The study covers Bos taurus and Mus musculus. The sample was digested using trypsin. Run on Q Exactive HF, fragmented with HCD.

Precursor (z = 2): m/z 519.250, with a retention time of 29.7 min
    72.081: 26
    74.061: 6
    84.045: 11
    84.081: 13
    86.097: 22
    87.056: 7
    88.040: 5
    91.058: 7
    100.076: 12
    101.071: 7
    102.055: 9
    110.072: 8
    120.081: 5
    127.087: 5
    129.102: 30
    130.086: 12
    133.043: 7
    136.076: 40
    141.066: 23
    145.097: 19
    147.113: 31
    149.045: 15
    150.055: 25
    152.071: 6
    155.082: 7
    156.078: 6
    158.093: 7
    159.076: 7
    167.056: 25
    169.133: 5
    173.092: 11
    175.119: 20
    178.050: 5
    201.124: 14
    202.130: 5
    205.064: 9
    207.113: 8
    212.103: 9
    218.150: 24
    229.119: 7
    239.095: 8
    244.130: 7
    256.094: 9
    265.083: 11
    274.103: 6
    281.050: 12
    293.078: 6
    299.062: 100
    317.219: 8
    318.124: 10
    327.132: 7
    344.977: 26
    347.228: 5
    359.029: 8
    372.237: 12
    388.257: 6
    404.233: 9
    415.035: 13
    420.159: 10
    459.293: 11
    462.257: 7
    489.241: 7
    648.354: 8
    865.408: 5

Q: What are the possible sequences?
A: ATGC[+57.0215]SVDSLK, probability 98%

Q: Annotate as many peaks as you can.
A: 72.08 -> Imm-V; 74.06 -> Imm-T; 84.08 -> Imm-K-17; 86.10 -> Imm-L/I; 88.04 -> Imm-D; 129.10 -> y1-18; 130.09 -> y1-17; 133.04 -> Imm-C(cam); 145.10 -> a2; 147.11 -> y1; 155.08 -> b2-18; 173.09 -> b2; 212.10 -> b3-18; 347.23 -> y3; 462.26 -> y4; 648.35 -> y6; 865.41 -> y8

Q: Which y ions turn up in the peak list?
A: y1, y3, y4, y6 and y8.